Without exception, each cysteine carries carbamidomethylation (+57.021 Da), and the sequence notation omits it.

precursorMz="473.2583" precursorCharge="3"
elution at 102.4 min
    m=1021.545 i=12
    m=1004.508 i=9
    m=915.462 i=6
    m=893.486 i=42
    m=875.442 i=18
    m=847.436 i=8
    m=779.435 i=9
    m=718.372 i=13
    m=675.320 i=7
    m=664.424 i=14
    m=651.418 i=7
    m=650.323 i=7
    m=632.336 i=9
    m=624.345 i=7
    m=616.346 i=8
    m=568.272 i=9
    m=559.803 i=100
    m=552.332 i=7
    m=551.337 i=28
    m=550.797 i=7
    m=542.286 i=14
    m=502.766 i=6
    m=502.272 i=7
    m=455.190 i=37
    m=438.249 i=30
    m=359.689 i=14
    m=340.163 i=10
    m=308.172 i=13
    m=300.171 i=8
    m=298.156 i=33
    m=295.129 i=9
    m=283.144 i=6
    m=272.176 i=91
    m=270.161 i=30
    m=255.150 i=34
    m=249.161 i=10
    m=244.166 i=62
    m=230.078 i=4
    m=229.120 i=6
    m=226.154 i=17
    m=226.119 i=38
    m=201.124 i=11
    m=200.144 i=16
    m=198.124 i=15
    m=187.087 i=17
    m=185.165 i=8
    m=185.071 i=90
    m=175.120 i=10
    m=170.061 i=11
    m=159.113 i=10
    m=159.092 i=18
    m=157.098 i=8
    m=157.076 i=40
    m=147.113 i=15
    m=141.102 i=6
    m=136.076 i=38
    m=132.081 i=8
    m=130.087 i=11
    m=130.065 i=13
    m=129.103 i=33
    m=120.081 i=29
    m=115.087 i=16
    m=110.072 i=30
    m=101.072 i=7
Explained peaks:
147.113: y1 +K
244.166: y2 +P
438.249: y4 +GH
779.435: y7 +DLL
893.486: y8 +N
1021.545: y9 +Q
559.803: y10^2 +P
616.346: y11^2 +L
300.171: b2 +WL
129.103: y1-18
130.087: y1-17
226.154: y2-18
502.272: y9-18^2
502.766: y9-17^2
550.797: y10-18^2
272.176: a2
198.124: internal-PQ-28
201.124: internal-DL-28
226.119: internal-PQ
229.120: internal-DL
230.078: internal-ND
308.172: internal-LGH
340.163: internal-PQN
455.190: internal-PQND
568.272: internal-PQNDL
101.072: imm(Q)
110.072: imm(H)
159.092: imm(W)
Sequences that fit:
1. WLPQNDLLGHPK | low
2. WIPQNDLLGHPK | low
These differ only by I and L, which have the same mass.
Observed mass: 1416.753 Da

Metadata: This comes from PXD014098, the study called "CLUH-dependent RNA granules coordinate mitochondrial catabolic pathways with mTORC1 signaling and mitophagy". Sampled organism(s): Mus musculus. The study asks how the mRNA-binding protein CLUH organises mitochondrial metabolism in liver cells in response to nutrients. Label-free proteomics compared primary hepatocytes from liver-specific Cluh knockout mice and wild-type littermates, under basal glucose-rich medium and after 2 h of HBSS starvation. Proteins extracted in 4% SDS, acetone precipitated, reduced/alkylated, LysC/trypsin digested, SDB-RPS StageTip desalted; Easy nLC 1000 with 50 cm C18 column, 240 min gradient, Q Exactive Plus DDA top10 HCD; MaxQuant LFQ. Recorded for this sample: material: primary hepatocytes; genotype: liver-specific Cluh knockout. Peptides were produced with trypsin as the protease. Fragmentation: HCD.